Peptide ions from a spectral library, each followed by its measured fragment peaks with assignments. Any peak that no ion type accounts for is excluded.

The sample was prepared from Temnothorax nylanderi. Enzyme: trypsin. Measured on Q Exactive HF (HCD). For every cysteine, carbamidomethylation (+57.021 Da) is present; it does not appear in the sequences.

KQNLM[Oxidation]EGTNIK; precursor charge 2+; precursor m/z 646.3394
147.113 <75> <y1>
239.152 <49> <b2-H2O>
240.134 <32> <b2-NH3>
257.160 <20> <b2>
260.198 <23> <y2>
354.180 <21> <b3-NH3>
450.721 <17> <b8-H2O++>
484.298 <24> <b4>
532.310 <43> <y5>
573.290 <21> <b10++>
614.341 <100> <p-CH4SO++>
637.830 <16> <p-NH3++>
638.331 <21> <p-NH3++ isotope>
661.359 <56> <y6>
744.388 <33> <y7-CH4SO>
808.400 <37> <y7>
921.467 <20> <y8>
1015.448 <18> <b9-NH3>
1017.504 <17> <y9-H2O>
1032.474 <64> <b9>
1035.519 <74> <y9>
1099.583 <41> <y10-CH4SO>
1163.582 <35> <y10>
ID confidence: high, 99%

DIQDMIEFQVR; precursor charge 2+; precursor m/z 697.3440
175.119 <31> <y1>
201.124 <100> <a2>
229.118 <13> <b2>
244.094 <35> <internal QD>
402.250 <12> <y3>
472.206 <22> <b4>
549.316 <39> <y4>
678.361 <58> <y5>
791.440 <40> <y6>
922.497 <26> <y7>
1037.503 <47> <y8>
1165.579 <18> <y9>
ID confidence: high, 99%

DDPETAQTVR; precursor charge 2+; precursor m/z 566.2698
175.120 <19> <y1>
203.067 <13> <a2>
231.062 <10> <b2>
375.237 <7> <y3>
442.232 <26> <y8-H2O++>
451.241 <56> <y8++>
503.296 <19> <y4>
574.335 <26> <y5>
675.379 <100> <y6>
786.414 <17> <y7-H2O>
804.418 <51> <y7>
ID confidence: high, 99%

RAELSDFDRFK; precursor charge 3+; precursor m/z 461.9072
147.113 <29> <y1>
225.645 <11> <y3++>
228.144 <8> <b2>
329.193 <16> <a3>
339.184 <6> <b3-H2O>
356.693 <25> <y5++>
357.189 <100> <b3>
414.208 <7> <y6++>
442.278 <12> <a4>
450.281 <11> <y3>
470.271 <37> <b4>
537.262 <7> <b9-NH3++>
539.291 <14> <b5-H2O>
545.765 <12> <b9++>
547.305 <8> <y4-H2O>
548.287 <12> <y4-NH3>
557.302 <8> <b5>
565.312 <32> <y4>
655.311 <7> <b6-NH3>
672.333 <51> <b6>
695.353 <9> <y5-NH3>
712.377 <40> <y5>
809.398 <9> <y6-H2O>
827.402 <22> <y6>
914.444 <13> <y7>
934.429 <7> <b8>
ID confidence: high, 99%

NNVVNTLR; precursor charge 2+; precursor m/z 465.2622
157.109 <1> <y1-H2O>
158.093 <3> <y1-NH3>
171.149 <3> <internal VV-CO>
175.119 <18> <y1>
186.124 <8> <internal NV-CO>
199.144 <2> <internal VV>
201.098 <9> <a2>
211.083 <2> <b2-H2O>
212.067 <24> <b2-NH3>
214.119 <4> <internal NV>
215.140 <1> <internal TL>
216.100 <2> <internal NT>
229.093 <59> <b2>
230.099 <4> <b2 isotope>
271.177 <4> <y2-NH3>
288.204 <6> <y2>
297.156 <1> <internal VNT-H2O>
300.169 <2> <a3>
311.135 <10> <b3-NH3>
315.165 <4> <internal VNT>
328.162 <14> <b3>
372.226 <3> <y3-NH3>
389.251 <9> <y3>
414.237 <1> <internal VVNT>
485.283 <3> <y4-H2O>
486.269 <8> <y4-NH3>
503.295 <61> <y4>
584.352 <1> <y5-H2O>
585.335 <4> <y5-NH3>
602.363 <100> <y5>
684.406 <1> <y6-NH3>
701.432 <42> <y6>
798.445 <5> <y7-NH3>
815.469 <4> <y7>
ID confidence: high, 99%